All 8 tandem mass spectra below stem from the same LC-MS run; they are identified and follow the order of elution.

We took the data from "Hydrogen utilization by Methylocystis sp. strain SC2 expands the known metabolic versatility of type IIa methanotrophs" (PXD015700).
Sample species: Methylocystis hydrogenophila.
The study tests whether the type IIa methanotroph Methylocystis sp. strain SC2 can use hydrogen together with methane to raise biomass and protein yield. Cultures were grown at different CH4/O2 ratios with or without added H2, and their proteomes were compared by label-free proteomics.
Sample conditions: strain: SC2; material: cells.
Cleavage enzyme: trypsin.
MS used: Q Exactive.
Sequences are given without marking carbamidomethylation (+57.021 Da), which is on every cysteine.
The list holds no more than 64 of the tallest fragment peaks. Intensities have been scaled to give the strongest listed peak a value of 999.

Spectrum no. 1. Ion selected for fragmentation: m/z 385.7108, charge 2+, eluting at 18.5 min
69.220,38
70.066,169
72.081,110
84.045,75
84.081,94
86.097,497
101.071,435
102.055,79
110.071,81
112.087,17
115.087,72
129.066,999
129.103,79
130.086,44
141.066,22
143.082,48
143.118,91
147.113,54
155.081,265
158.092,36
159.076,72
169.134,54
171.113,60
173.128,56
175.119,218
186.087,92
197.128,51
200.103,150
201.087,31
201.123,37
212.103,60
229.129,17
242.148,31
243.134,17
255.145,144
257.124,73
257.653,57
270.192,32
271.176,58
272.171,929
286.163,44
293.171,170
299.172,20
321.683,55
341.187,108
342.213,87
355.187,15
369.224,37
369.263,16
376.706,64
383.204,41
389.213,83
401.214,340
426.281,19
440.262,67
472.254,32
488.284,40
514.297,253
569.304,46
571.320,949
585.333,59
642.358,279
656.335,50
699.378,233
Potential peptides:
1) AGAGLEPR (firm)
Modifications: none
Formula: C32H55N11O11
Share of listed intensity explained: 76%
From protein: Phosphoenolpyruvate carboxylase (ppc, A0A3G8M6Q0)
Ions assigned:
69.220,38 "unassigned"
70.066,169 "imm(P)"
72.081,110 "unassigned"
84.045,75 "imm(E-H2O)"
84.081,94 "unassigned"
86.097,497 "imm(L/I)"
101.071,435 "a2"
102.055,79 "imm(E)"
110.071,81 "unassigned"
112.087,17 "imm(R-NH3)"
115.087,72 "unassigned"
129.066,999 "b2"
129.103,79 "unassigned"
130.086,44 "unassigned"
141.066,22 "unassigned"
143.082,48 "unassigned"
143.118,91 "int(GL-CO)"
147.113,54 "unassigned"
155.081,265 "unassigned"
158.092,36 "y1-NH3"
159.076,72 "unassigned"
169.134,54 "unassigned"
171.113,60 "int(GL)"
173.128,56 "unassigned"
175.119,218 "y1"
186.087,92 "int(GAG)"
197.128,51 "unassigned"
200.103,150 "b3"
201.087,31 "unassigned"
201.123,37 "unassigned"
212.103,60 "unassigned"
229.129,17 "a4"
242.148,31 "int(AGL)"
243.134,17 "int(LE)"
255.145,144 "y2-NH3"
257.124,73 "b4"
257.653,57 "y4^2"
270.192,32 "unassigned"
271.176,58 "unassigned"
272.171,929 "y2"
286.163,44 "y5^2"
293.171,170 "unassigned"
299.172,20 "int(GAGL)"
321.683,55 "y6^2"
341.187,108 "y7-H2O^2"
342.213,87 "unassigned"
355.187,15 "unassigned"
369.224,37 "unassigned"
369.263,16 "unassigned"
376.706,64 "p-H2O^2"
383.204,41 "y3-H2O"
389.213,83 "unassigned"
401.214,340 "y3"
426.281,19 "unassigned"
440.262,67 "unassigned"
472.254,32 "unassigned"
488.284,40 "unassigned"
514.297,253 "y4"
569.304,46 "unassigned"
571.320,949 "y5"
585.333,59 "unassigned"
642.358,279 "y6"
656.335,50 "unassigned"
699.378,233 "y7"

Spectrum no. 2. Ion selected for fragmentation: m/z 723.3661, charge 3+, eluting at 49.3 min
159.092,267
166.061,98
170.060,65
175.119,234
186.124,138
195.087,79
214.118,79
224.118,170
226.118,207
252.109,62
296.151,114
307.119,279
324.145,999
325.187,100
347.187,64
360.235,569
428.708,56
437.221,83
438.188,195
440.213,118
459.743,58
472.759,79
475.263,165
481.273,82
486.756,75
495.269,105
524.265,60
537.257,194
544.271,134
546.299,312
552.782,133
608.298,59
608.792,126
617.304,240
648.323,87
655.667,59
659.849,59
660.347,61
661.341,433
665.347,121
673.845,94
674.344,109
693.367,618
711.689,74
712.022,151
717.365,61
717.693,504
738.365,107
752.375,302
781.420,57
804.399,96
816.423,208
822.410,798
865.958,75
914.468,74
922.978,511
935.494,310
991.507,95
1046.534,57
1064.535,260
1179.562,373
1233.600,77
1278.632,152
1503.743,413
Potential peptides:
1) WHNVKPQVDEIEFADGKR (firm)
Modifications: none
Formula: C97H146N28O29
Share of listed intensity explained: 88%
From protein: Adenosylhomocysteinase (ahcY, A0ABX6EJY7)
Ions assigned:
159.092,267 "imm(W)"
166.061,98 "unassigned"
170.060,65 "unassigned"
175.119,234 "y1"
186.124,138 "int(GK)"
195.087,79 "unassigned"
214.118,79 "int(NV)"
224.118,170 "unassigned"
226.118,207 "int(PQ)"
252.109,62 "int(HN)"
296.151,114 "a2"
307.119,279 "unassigned"
324.145,999 "b2"
325.187,100 "int(PQV)"
347.187,64 "y6^2"
360.235,569 "y3"
428.708,56 "unassigned"
437.221,83 "b7-NH3^2"
438.188,195 "b3"
440.213,118 "int(PQVD)"
459.743,58 "unassigned"
472.759,79 "unassigned"
475.263,165 "y4"
481.273,82 "unassigned"
486.756,75 "b8-NH3^2"
495.269,105 "b8^2"
524.265,60 "unassigned"
537.257,194 "b4"
544.271,134 "b9-NH3^2"
546.299,312 "y5"
552.782,133 "b9^2"
608.298,59 "b10-H2O^2"
608.792,126 "b10-NH3^2"
617.304,240 "b10^2"
648.323,87 "b5-NH3"
655.667,59 "unassigned"
659.849,59 "unassigned"
660.347,61 "unassigned"
661.341,433 "y17^3"
665.347,121 "b5"
673.845,94 "b11^2"
674.344,109 "b11^2+i"
693.367,618 "y6"
711.689,74 "unassigned"
712.022,151 "unassigned"
717.365,61 "p-H2O^3"
717.693,504 "p-NH3^3"
738.365,107 "b12^2"
752.375,302 "y13^2"
781.420,57 "unassigned"
804.399,96 "y7-H2O"
816.423,208 "y14^2"
822.410,798 "y7"
865.958,75 "y15^2"
914.468,74 "y16-NH3^2"
922.978,511 "y16^2"
935.494,310 "y8"
991.507,95 "y17^2"
1046.534,57 "y9-H2O"
1064.535,260 "y9"
1179.562,373 "y10"
1233.600,77 "b10"
1278.632,152 "y11"
1503.743,413 "y13"

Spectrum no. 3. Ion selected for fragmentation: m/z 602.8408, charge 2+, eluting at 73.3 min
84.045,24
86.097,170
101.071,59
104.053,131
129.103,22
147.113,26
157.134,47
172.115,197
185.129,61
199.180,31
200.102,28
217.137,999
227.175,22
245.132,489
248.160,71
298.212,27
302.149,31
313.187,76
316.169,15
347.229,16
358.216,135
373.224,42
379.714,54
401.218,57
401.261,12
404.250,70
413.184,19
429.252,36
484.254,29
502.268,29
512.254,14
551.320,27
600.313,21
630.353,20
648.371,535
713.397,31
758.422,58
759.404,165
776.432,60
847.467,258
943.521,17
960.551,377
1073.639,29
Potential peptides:
1) MILAQPFGVTK (firm)
Modifications: none
Formula: C56H93N13O14S
Share of listed intensity explained: 91%
From protein: Small ribosomal subunit protein uS9 (rpsI, A0A3G8M594)
Ions assigned:
84.045,24 "imm(Q-NH3)"
86.097,170 "imm(L/I)"
101.071,59 "imm(Q)"
104.053,131 "imm(M)"
129.103,22 "y1-H2O"
147.113,26 "y1"
157.134,47 "int(LA-CO)"
172.115,197 "unassigned"
185.129,61 "int(LA)"
199.180,31 "int(IL-CO)"
200.102,28 "int(AQ)"
217.137,999 "a2"
227.175,22 "int(IL)"
245.132,489 "b2"
248.160,71 "y2"
298.212,27 "int(ILA)"
302.149,31 "int(PFG)"
313.187,76 "int(LAQ)"
316.169,15 "unassigned"
347.229,16 "y3"
358.216,135 "b3"
373.224,42 "unassigned"
379.714,54 "y7-H2O^2"
401.218,57 "int(PFGV)"
401.261,12 "unassigned"
404.250,70 "y4"
413.184,19 "unassigned"
429.252,36 "b4"
484.254,29 "unassigned"
502.268,29 "int(PFGVT)"
512.254,14 "unassigned"
551.320,27 "y5"
600.313,21 "unassigned"
630.353,20 "unassigned"
648.371,535 "y6"
713.397,31 "unassigned"
758.422,58 "y7-H2O"
759.404,165 "y7-NH3"
776.432,60 "y7"
847.467,258 "y8"
943.521,17 "y9-NH3"
960.551,377 "y9"
1073.639,29 "y10"

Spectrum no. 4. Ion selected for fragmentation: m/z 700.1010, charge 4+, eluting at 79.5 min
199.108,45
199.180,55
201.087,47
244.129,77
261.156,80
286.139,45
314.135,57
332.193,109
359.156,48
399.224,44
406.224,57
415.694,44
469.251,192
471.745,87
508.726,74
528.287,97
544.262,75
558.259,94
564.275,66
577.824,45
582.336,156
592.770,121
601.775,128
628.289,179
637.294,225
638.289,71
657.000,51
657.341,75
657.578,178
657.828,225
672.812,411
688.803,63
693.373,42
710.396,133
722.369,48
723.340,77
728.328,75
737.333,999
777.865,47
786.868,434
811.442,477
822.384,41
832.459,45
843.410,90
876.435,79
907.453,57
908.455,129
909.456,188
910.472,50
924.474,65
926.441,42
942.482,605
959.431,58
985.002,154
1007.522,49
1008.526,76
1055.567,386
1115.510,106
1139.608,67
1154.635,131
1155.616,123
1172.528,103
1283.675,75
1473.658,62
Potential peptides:
1) GIPTDIHHEEGVSAAEVIMTQLHAGGK (good)
Modifications: none
Formula: C120H193N35O40S
Share of listed intensity explained: 42%
Ions assigned:
199.108,45 "unassigned"
199.180,55 "unassigned"
201.087,47 "unassigned"
244.129,77 "y3-NH3"
261.156,80 "y3"
286.139,45 "int(EGV)"
314.135,57 "int(PTD)"
332.193,109 "y4"
359.156,48 "int(SAAE)"
399.224,44 "unassigned"
406.224,57 "y8^2"
415.694,44 "unassigned"
469.251,192 "y5"
471.745,87 "y9^2"
508.726,74 "unassigned"
528.287,97 "y10^2"
544.262,75 "unassigned"
558.259,94 "unassigned"
564.275,66 "int(PTDIH)"
577.824,45 "y11^2"
582.336,156 "y6"
592.770,121 "unassigned"
601.775,128 "unassigned"
628.289,179 "unassigned"
637.294,225 "unassigned"
638.289,71 "unassigned"
657.000,51 "unassigned"
657.341,75 "unassigned"
657.578,178 "y25^4"
657.828,225 "y25^4+i"
672.812,411 "unassigned"
688.803,63 "unassigned"
693.373,42 "y7-NH3"
710.396,133 "y7"
722.369,48 "unassigned"
723.340,77 "unassigned"
728.328,75 "unassigned"
737.333,999 "unassigned"
777.865,47 "unassigned"
786.868,434 "unassigned"
811.442,477 "y8"
822.384,41 "b16^2"
832.459,45 "unassigned"
843.410,90 "unassigned"
876.435,79 "y25^3"
907.453,57 "unassigned"
908.455,129 "unassigned"
909.456,188 "unassigned"
910.472,50 "unassigned"
924.474,65 "y9-H2O"
926.441,42 "unassigned"
942.482,605 "y9"
959.431,58 "unassigned"
985.002,154 "unassigned"
1007.522,49 "unassigned"
1008.526,76 "unassigned"
1055.567,386 "y10"
1115.510,106 "unassigned"
1139.608,67 "unassigned"
1154.635,131 "y11"
1155.616,123 "unassigned"
1172.528,103 "unassigned"
1283.675,75 "y12"
1473.658,62 "unassigned"

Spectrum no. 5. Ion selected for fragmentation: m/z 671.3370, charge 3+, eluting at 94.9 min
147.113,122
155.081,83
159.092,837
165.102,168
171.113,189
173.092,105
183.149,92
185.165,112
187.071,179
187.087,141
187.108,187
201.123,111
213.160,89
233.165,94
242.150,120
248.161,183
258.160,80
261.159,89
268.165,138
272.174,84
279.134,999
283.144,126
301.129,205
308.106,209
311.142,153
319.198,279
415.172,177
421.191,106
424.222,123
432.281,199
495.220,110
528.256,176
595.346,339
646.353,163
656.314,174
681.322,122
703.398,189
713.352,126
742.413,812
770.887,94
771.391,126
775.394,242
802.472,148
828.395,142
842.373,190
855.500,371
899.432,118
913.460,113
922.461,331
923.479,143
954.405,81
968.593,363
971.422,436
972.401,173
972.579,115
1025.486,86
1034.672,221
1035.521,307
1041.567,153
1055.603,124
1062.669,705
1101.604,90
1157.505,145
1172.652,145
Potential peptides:
1) YHNIQGEEWLFYIATK (firm)
Modifications: none
Formula: C96H134N22O26
Share of listed intensity explained: 37%
From protein: Acyl CoA:acetate/3-ketoacid CoA transferase (LMG27198_00720, A0A9W6GQL1)
Ions assigned:
147.113,122 "y1"
155.081,83 "unassigned"
159.092,837 "imm(W)"
165.102,168 "unassigned"
171.113,189 "unassigned"
173.092,105 "unassigned"
183.149,92 "unassigned"
185.165,112 "unassigned"
187.071,179 "unassigned"
187.087,141 "unassigned"
187.108,187 "unassigned"
201.123,111 "unassigned"
213.160,89 "unassigned"
233.165,94 "unassigned"
242.150,120 "unassigned"
248.161,183 "y2"
258.160,80 "unassigned"
261.159,89 "unassigned"
268.165,138 "unassigned"
272.174,84 "unassigned"
279.134,999 "unassigned"
283.144,126 "unassigned"
301.129,205 "b2"
308.106,209 "unassigned"
311.142,153 "unassigned"
319.198,279 "y3"
415.172,177 "b3"
421.191,106 "unassigned"
424.222,123 "int(LFY)"
432.281,199 "y4"
495.220,110 "unassigned"
528.256,176 "b4"
595.346,339 "y5"
646.353,163 "unassigned"
656.314,174 "b5"
681.322,122 "unassigned"
703.398,189 "unassigned"
713.352,126 "unassigned"
742.413,812 "y6"
770.887,94 "unassigned"
771.391,126 "unassigned"
775.394,242 "unassigned"
802.472,148 "unassigned"
828.395,142 "unassigned"
842.373,190 "b7"
855.500,371 "y7"
899.432,118 "unassigned"
913.460,113 "unassigned"
922.461,331 "unassigned"
923.479,143 "unassigned"
954.405,81 "unassigned"
968.593,363 "unassigned"
971.422,436 "b8"
972.401,173 "unassigned"
972.579,115 "unassigned"
1025.486,86 "unassigned"
1034.672,221 "unassigned"
1035.521,307 "unassigned"
1041.567,153 "y8"
1055.603,124 "unassigned"
1062.669,705 "unassigned"
1101.604,90 "unassigned"
1157.505,145 "b9"
1172.652,145 "unassigned"

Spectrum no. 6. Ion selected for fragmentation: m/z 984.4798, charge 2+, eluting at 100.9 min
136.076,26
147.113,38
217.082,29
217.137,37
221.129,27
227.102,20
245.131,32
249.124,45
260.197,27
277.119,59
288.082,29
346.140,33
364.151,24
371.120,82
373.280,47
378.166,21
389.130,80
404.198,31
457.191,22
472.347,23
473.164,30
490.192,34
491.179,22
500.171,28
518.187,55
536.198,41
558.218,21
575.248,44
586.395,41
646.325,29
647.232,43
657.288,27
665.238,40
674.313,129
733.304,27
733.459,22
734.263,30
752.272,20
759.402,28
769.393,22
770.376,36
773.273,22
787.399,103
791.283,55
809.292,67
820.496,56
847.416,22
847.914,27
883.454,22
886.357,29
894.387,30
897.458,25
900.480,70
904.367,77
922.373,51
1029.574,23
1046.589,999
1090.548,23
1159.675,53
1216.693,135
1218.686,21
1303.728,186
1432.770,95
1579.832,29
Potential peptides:
1) GDDTFESGIPESFNVLIK (firm)
Modifications: none
Formula: C88H134N20O31
Share of listed intensity explained: 78%
Ions assigned:
136.076,26 "unassigned"
147.113,38 "y1"
217.082,29 "int(DT)"
217.137,37 "unassigned"
221.129,27 "int(TF-CO)"
227.102,20 "int(PE)"
245.131,32 "unassigned"
249.124,45 "int(TF)"
260.197,27 "y2"
277.119,59 "int(FE)"
288.082,29 "b3"
346.140,33 "int(DTF-H2O)"
364.151,24 "int(DTF)"
371.120,82 "b4-H2O"
373.280,47 "y3"
378.166,21 "int(TFE)"
389.130,80 "b4"
404.198,31 "unassigned"
457.191,22 "unassigned"
472.347,23 "y4"
473.164,30 "unassigned"
490.192,34 "unassigned"
491.179,22 "unassigned"
500.171,28 "unassigned"
518.187,55 "b5-H2O"
536.198,41 "b5"
558.218,21 "unassigned"
575.248,44 "int(PESFN)"
586.395,41 "y5"
646.325,29 "unassigned"
647.232,43 "b6-H2O"
657.288,27 "unassigned"
665.238,40 "b6"
674.313,129 "int(PESFNV)"
733.304,27 "unassigned"
733.459,22 "y6"
734.263,30 "b7-H2O"
752.272,20 "b7"
759.402,28 "unassigned"
769.393,22 "unassigned"
770.376,36 "unassigned"
773.273,22 "unassigned"
787.399,103 "unassigned"
791.283,55 "b8-H2O"
809.292,67 "b8"
820.496,56 "y7"
847.416,22 "unassigned"
847.914,27 "unassigned"
883.454,22 "unassigned"
886.357,29 "unassigned"
894.387,30 "a9"
897.458,25 "unassigned"
900.480,70 "unassigned"
904.367,77 "b9-H2O"
922.373,51 "b9"
1029.574,23 "y9-NH3"
1046.589,999 "y9"
1090.548,23 "unassigned"
1159.675,53 "y10"
1216.693,135 "y11"
1218.686,21 "unassigned"
1303.728,186 "y12"
1432.770,95 "y13"
1579.832,29 "y14"

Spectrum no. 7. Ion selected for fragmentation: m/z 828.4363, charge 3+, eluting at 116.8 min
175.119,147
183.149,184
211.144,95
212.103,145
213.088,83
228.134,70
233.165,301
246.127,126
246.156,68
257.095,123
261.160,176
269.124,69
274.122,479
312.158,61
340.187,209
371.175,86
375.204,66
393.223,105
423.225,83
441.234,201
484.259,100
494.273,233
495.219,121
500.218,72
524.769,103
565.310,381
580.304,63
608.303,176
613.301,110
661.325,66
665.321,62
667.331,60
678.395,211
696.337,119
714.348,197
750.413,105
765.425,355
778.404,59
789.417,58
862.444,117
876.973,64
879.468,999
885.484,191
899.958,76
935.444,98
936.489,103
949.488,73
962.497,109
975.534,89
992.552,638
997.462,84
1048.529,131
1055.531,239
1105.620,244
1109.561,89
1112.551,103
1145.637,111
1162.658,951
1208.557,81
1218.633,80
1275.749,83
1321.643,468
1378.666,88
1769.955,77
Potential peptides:
1) ICPIETPEGPNIGLINSLATFAR (firm)
Modifications: only the fixed ones
Formula: C110H179N29O34S
Share of listed intensity explained: 75%
Ions assigned:
175.119,147 "y1"
183.149,184 "int(PI-CO)"
211.144,95 "int(PI)"
212.103,145 "int(PN)"
213.088,83 "unassigned"
228.134,70 "int(NI)"
233.165,301 "unassigned"
246.127,126 "a2"
246.156,68 "y2"
257.095,123 "unassigned"
261.160,176 "unassigned"
269.124,69 "int(GPN)"
274.122,479 "b2"
312.158,61 "unassigned"
340.187,209 "int(PIE)"
371.175,86 "b3"
375.204,66 "unassigned"
393.223,105 "y3"
423.225,83 "unassigned"
441.234,201 "int(PIET)"
484.259,100 "b4"
494.273,233 "y4"
495.219,121 "int(PEGPN)"
500.218,72 "int(CPIE)"
524.769,103 "unassigned"
565.310,381 "y5"
580.304,63 "unassigned"
608.303,176 "int(PEGPNI)"
613.301,110 "b5"
661.325,66 "unassigned"
665.321,62 "unassigned"
667.331,60 "int(PIETPE)"
678.395,211 "y6"
696.337,119 "b6-H2O"
714.348,197 "b6"
750.413,105 "unassigned"
765.425,355 "y7"
778.404,59 "unassigned"
789.417,58 "unassigned"
862.444,117 "y8-NH3"
876.973,64 "y17-NH3^2"
879.468,999 "y8"
885.484,191 "y17^2"
899.958,76 "unassigned"
935.444,98 "unassigned"
936.489,103 "unassigned"
949.488,73 "unassigned"
962.497,109 "unassigned"
975.534,89 "y9-NH3"
992.552,638 "y9"
997.462,84 "b9"
1048.529,131 "unassigned"
1055.531,239 "unassigned"
1105.620,244 "unassigned"
1109.561,89 "unassigned"
1112.551,103 "unassigned"
1145.637,111 "y11-NH3"
1162.658,951 "y11"
1208.557,81 "b11"
1218.633,80 "unassigned"
1275.749,83 "y12"
1321.643,468 "b12"
1378.666,88 "b13"
1769.955,77 "y17"
Likely interfering peptide: FLNPDVFTTKPDFPDYLLADR/3 at m/z 828.75, with b2 261.160, b3 375.204, y6 750.413, y8 962.497, y9 1109.561

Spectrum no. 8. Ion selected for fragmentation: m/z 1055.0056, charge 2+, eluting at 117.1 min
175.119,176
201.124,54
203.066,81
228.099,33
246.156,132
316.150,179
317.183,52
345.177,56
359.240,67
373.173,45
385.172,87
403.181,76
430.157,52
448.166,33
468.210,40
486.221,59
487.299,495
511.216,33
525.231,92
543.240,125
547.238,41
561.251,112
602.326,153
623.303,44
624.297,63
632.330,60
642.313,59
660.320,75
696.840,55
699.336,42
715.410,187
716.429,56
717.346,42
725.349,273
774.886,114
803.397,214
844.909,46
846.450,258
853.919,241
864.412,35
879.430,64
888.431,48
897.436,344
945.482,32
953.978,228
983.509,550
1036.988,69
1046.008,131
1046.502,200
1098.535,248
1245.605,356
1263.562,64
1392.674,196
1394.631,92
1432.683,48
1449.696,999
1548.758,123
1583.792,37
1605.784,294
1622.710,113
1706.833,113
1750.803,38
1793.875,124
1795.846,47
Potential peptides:
1) SDISTGVGFFDHMLDQIAR (firm)
Modifications: none
Formula: C92H141N25O30S
Share of listed intensity explained: 88%
From protein: Imidazoleglycerol-phosphate dehydratase (hisB, A0ABX6EJQ3)
Ions assigned:
175.119,176 "y1"
201.124,54 "int(IS)"
203.066,81 "b2"
228.099,33 "unassigned"
246.156,132 "y2"
316.150,179 "b3"
317.183,52 "unassigned"
345.177,56 "int(STGV)"
359.240,67 "y3"
373.173,45 "unassigned"
385.172,87 "b4-H2O"
403.181,76 "b4"
430.157,52 "unassigned"
448.166,33 "unassigned"
468.210,40 "unassigned"
486.221,59 "b5-H2O"
487.299,495 "y4"
511.216,33 "unassigned"
525.231,92 "unassigned"
543.240,125 "b6-H2O"
547.238,41 "unassigned"
561.251,112 "b6"
602.326,153 "y5"
623.303,44 "y10^2"
624.297,63 "unassigned"
632.330,60 "unassigned"
642.313,59 "b7-H2O"
660.320,75 "b7"
696.840,55 "y11^2"
699.336,42 "b8-H2O"
715.410,187 "y6"
716.429,56 "unassigned"
717.346,42 "b8"
725.349,273 "y12^2"
774.886,114 "y13^2"
803.397,214 "y14^2"
844.909,46 "y15-H2O^2"
846.450,258 "y7"
853.919,241 "y15^2"
864.412,35 "b9"
879.430,64 "unassigned"
888.431,48 "y16-H2O^2"
897.436,344 "y16^2"
945.482,32 "unassigned"
953.978,228 "y17^2"
983.509,550 "y8"
1036.988,69 "unassigned"
1046.008,131 "p-H2O^2"
1046.502,200 "p-NH3^2"
1098.535,248 "y9"
1245.605,356 "y10"
1263.562,64 "b12"
1392.674,196 "y11"
1394.631,92 "unassigned"
1432.683,48 "unassigned"
1449.696,999 "y12"
1548.758,123 "y13"
1583.792,37 "unassigned"
1605.784,294 "y14"
1622.710,113 "b15"
1706.833,113 "y15"
1750.803,38 "unassigned"
1793.875,124 "y16"
1795.846,47 "unassigned"